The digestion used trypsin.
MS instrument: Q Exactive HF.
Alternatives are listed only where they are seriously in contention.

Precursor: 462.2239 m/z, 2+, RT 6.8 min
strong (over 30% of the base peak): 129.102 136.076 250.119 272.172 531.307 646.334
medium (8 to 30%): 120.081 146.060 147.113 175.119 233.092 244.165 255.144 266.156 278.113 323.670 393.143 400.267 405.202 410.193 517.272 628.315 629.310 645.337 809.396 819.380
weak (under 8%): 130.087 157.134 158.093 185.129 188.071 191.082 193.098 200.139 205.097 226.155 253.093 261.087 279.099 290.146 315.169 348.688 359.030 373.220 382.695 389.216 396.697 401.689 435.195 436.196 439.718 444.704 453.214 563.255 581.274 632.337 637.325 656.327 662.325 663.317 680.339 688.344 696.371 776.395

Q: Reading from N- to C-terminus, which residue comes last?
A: R (arginine).

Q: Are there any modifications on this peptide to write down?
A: No modifications to list.

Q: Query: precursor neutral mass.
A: Subtract 1.00728 from the m/z and multiply the result by 2: 922.433 Da.

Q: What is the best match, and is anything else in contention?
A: NYDMKPR
Estimated confidence: 99%

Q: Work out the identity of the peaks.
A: 136.076 is imm Y | 158.093 is y1-NH3 | 175.119 is y1 | 226.155 is KP internal | 250.119 is a2 | 255.144 is y2-NH3 | 261.087 is b2-NH3 | 266.156 is y4++ | 272.172 is y2 | 278.113 is b2 | 279.099 is YD internal | 323.670 is y5++ | 393.143 is b3 | 400.267 is y3 | 405.202 is y6++ | 453.214 is prec-H2O++ | 531.307 is y4 | 629.310 is y5-NH3 | 646.334 is y5 | 809.396 is y6

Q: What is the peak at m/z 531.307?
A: At m/z 531.307 the ion is y4, which denotes the last 4 residues (MKPR), charge 1+.

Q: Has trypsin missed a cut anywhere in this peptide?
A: There are none.

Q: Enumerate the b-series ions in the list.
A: b2 and b3.